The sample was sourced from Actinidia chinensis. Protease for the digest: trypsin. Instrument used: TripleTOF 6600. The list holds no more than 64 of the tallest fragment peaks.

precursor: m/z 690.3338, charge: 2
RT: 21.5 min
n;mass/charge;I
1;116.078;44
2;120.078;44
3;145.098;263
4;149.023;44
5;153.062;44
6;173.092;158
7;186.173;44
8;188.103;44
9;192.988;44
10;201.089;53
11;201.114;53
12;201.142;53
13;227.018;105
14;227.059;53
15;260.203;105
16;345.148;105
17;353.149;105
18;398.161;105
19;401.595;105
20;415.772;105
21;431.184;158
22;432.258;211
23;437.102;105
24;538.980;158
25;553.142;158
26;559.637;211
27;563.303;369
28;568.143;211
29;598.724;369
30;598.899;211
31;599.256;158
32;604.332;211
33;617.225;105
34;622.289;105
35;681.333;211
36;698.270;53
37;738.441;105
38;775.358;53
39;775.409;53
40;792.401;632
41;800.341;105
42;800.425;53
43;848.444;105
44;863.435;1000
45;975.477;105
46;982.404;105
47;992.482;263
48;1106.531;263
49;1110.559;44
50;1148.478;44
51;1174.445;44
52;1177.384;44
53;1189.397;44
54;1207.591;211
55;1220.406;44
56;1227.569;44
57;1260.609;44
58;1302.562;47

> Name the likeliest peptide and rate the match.
TATNEATQMSIGR
Confidence: 99%

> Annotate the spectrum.
145.098 is a2 | 173.092 is b2 | 201.089 is internal-EA | 432.258 is y4 | 563.303 is y5 | 681.333 is precursor-H2O(2+) | 792.401 is y7 | 800.341 is b8-NH3 | 863.435 is y8 | 992.482 is y9 | 1106.531 is y10 | 1207.591 is y11 | 1260.609 is y12-H2O

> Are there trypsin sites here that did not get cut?
None were missed.

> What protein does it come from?
Eukaryotic translation initiation factor isoform 4E (CEY00_Acc02038, A0A2R6PWT8), residues 155 to 167; it is shared, with other genes numbering 1.

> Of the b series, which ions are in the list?
b2.